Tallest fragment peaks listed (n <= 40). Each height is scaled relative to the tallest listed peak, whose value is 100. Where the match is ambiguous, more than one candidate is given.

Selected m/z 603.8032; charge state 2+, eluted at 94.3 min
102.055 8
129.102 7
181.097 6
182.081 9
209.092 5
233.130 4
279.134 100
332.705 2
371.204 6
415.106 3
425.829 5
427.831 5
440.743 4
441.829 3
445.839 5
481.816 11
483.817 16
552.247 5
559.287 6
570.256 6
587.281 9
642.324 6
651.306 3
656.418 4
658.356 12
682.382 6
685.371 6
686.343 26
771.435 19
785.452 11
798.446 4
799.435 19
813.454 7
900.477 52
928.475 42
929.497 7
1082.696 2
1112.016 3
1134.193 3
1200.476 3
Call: DVRDTVLEPY (confidence 99%)
Modifications: none
Calculated monoisotopic mass: 1205.5928 Da
Mass error: -0.8 ppm
Share of listed intensity explained: 68%
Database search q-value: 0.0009
Protein: Zinc finger CCCH domain-containing protein 18 (ZC3H18, Q86VM9)
Position in protein: 358-367
Measured neutral mass: 1205.592 Da
Identified fragments: E immonium (102.06), y1 (182.08), y2 (279.13), b3 (371.20), a5 (559.29), b5-NH3 (570.26), b5 (587.28), a6 (658.36), b6 (686.34), a7 (771.44), b7 (799.44), a8 (900.48), b8 (928.48)

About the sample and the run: The sample was taken from Homo sapiens. Recorded for this sample: material: peripheral blood mononuclear cells; clinical group: acute myeloid leukemia; extract: HLA-bound peptides (immunoprecipitation). The peptides went into the measurement without being digested by a protease. Fragmentation by HCD.